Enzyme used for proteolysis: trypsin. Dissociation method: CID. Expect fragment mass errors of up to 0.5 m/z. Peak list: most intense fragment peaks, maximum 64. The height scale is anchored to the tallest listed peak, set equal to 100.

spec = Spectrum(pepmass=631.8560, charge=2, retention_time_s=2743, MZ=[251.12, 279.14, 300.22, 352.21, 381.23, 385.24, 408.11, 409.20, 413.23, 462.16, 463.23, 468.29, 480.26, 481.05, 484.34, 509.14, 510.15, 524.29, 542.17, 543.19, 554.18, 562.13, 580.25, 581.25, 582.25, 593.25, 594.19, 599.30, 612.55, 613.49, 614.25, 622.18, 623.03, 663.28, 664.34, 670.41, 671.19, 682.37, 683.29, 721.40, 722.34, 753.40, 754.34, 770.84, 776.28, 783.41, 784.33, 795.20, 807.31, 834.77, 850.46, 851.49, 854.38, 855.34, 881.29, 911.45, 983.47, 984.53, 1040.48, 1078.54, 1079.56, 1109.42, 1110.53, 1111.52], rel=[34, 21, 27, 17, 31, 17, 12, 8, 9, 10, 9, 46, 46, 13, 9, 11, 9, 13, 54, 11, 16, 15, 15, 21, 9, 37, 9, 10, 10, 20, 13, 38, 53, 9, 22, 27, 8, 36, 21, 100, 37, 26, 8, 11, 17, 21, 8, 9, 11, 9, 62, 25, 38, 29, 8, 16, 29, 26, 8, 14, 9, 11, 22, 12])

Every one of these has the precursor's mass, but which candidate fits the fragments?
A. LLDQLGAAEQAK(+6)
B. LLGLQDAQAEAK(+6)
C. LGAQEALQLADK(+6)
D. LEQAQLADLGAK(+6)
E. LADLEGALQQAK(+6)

(E)
Matched b and y ions by option: 5 for A, 2 for B, 3 for C, 5 for D and 15 for E.

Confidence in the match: 0.99
Labelled peaks: 300.22 is b3; 352.21 is y3; 385.24 is a4; 413.23 is b4; 462.16 is y4-H2O; 480.26 is y4; 524.29 is b5-H2O; 542.17 is b5; 543.19 is b5 iso1; 581.25 is b6-H2O; 582.25 is b6-H2O iso1; 593.25 is y5; 594.19 is y5 iso1; 599.30 is b6; 623.03 is prec-H2O 2+; 664.34 is y6; 670.41 is b7; 721.40 is y7; 722.34 is y7 iso1; 783.41 is b8; 784.33 is b8 iso1; 850.46 is y8; 851.49 is y8 iso1; 911.45 is b9; 1078.54 is y10; 1079.56 is y10 iso1; 1110.53 is b11; 1111.52 is b11 iso1